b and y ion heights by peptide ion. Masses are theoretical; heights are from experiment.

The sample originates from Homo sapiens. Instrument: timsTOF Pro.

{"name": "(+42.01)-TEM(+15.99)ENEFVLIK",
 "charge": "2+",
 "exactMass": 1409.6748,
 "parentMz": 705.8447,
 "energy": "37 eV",
 "msms": [[260.197,100,"y2"],[373.281,45,"y3"],[619.418,56,"y5"],[748.460,45,"y6"],[862.503,46,"y7"],[991.546,34,"y8"]]}

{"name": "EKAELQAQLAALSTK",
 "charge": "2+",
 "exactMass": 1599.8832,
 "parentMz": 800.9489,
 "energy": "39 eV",
 "msms": [[335.193,46,"y3"],[458.225,100,"b4"],[519.314,8,"y5"],[590.351,71,"y6"],[703.435,52,"y7"],[770.404,62,"b7"],[831.493,89,"y8"],[898.463,63,"b8"],[902.531,52,"y9"],[1011.547,22,"b9"],[1030.589,68,"y10"],[1082.584,43,"b10"],[1143.673,46,"y11"],[1153.621,39,"b11"],[1266.705,42,"b12"],[1272.716,32,"y12"],[1343.753,49,"y13"],[1353.737,62,"b13"]]}

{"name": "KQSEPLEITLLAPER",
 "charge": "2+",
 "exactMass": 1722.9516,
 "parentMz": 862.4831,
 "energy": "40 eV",
 "msms": [[344.193,73,"b3"],[401.214,24,"y3"],[472.251,97,"y4"],[473.235,72,"b4"],[799.467,52,"y7"],[812.415,20,"b7"],[912.551,37,"y8"],[925.499,31,"b8"],[1139.631,39,"b10"],[1251.731,100,"y11"],[1252.715,40,"b11"],[1467.805,10,"y13"]]}